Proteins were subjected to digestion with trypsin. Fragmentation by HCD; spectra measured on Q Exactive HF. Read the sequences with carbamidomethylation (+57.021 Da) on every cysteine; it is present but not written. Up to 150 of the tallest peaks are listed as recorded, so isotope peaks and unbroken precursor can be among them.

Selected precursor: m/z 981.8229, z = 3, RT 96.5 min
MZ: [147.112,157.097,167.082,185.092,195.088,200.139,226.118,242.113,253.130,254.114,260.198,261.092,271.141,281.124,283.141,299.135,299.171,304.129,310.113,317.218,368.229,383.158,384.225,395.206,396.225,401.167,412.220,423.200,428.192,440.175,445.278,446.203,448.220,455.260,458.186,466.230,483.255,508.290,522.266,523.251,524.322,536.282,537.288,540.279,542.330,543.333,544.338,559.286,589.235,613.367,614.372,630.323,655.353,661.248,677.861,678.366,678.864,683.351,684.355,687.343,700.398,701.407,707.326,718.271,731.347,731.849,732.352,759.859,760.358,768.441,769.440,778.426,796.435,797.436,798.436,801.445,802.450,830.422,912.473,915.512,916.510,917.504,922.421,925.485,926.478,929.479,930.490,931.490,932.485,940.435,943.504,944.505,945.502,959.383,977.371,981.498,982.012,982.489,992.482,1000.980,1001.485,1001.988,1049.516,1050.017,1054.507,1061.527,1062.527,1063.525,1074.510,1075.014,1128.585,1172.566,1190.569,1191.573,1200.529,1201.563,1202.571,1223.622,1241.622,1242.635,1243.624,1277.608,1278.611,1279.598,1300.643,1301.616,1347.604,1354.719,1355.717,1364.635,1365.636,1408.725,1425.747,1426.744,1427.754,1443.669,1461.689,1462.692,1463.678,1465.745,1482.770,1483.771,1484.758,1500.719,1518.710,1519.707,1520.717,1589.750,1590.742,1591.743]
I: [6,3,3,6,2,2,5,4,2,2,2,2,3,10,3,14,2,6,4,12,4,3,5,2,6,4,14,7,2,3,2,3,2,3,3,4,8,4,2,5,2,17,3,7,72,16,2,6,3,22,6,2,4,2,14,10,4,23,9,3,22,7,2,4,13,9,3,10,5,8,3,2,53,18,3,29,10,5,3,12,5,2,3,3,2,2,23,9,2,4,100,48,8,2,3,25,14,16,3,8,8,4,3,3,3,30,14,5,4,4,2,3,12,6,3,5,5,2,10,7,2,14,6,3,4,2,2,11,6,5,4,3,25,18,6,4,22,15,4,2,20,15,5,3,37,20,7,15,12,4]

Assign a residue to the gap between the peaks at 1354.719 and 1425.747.
The gap comes to 71.028. The residue that fits is alanine (A), residue mass 71.037.

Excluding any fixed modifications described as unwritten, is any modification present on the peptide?
Nope.

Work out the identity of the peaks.
147.112 y1, 260.198 y2, 317.218 y3, 445.278 y4, 542.330 y5, 613.367 y6, 700.398 y7, 801.445 y8, 930.490 y9, 1061.527 y10, 1190.569 y11, 1277.608 y12, 1364.635 y13, 1461.689 y14, 731.347 y14^2+, 1518.710 y15, 759.859 y15^2+, 1589.750 y16, 1000.980 y20^2+, 1074.510 y21^2+, 195.088 b2, 310.113 b3, 423.200 b4, 536.282 b5, 683.351 b6, 796.435 b7, 943.504 b8, 1241.622 b11, 1354.719 b12, 677.861 b12^2+, 1425.747 b13, 1482.770 b14, 1201.563 b23^2+, 912.473 y9-H2O, 522.266 y10-H2O^2+, 1172.566 y11-H2O, 1347.604 y13-NH3, 1443.669 y14-H2O, 992.482 y20-NH3^2+, 778.426 b7-H2O, 925.485 b8-H2O, 1223.622 b11-H2O, 1408.725 b13-NH3, 1465.745 b14-NH3, 395.206 a4, 508.290 a5, 655.353 a6, 768.441 a7, 915.512 a8, 157.097 PS-CO internal, 167.082 PS-H2O internal, 185.092 PS internal, 226.118 PQ internal, 242.113 GPS internal, 261.092 EM internal, 281.124 PSN-H2O internal, 283.141 PQG internal, 299.135 PSN internal, 299.171 NLA internal, 396.225 PQGL internal, 401.167 PSSE internal, 412.220 PSNL internal, 446.203 FPSN internal, 483.255 PSNLA internal, 540.279 PSNLAG internal, 661.248 PSSEME internal, 537.288 b5 13C, 543.333 y5 13C, 544.338 y5 13C2, 614.372 y6 13C, 678.366 b12^2+ 13C, 678.864 b12^2+ 13C2, 684.355 b6 13C, 701.407 y7 13C, 731.849 y14^2+ 13C, 732.352 y14^2+ 13C2, 760.358 y15^2+ 13C, 769.440 a7 13C, 797.436 b7 13C, 798.436 b7 13C2, 802.450 y8 13C, 916.510 a8 13C, 931.490 y9 13C, 944.505 b8 13C, 945.502 b8 13C2, 1001.485 y20^2+ 13C, 1001.988 y20^2+ 13C2, 1062.527 y10 13C, 1063.525 y10 13C2, 1075.014 y21^2+ 13C, 1191.573 y11 13C, 1242.635 b11 13C, 1278.611 y12 13C, 1355.717 b12 13C, 1365.636 y13 13C, 1426.744 b13 13C, 1427.754 b13 13C2, 1462.692 y14 13C, 1483.771 b14 13C, 1519.707 y15 13C, 1520.717 y15 13C2, 1590.742 y16 13C, 1591.743 y16 13C2

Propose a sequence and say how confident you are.
HGDLLFLFPSNLAGPSSEMETSAPQGLK
ID confidence: very strong, 99%

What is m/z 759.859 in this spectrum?
The annotation at m/z 759.859 is y15^2+, which stands for the last 15 residues (GPSSEMETSAPQGLK), charge 2+.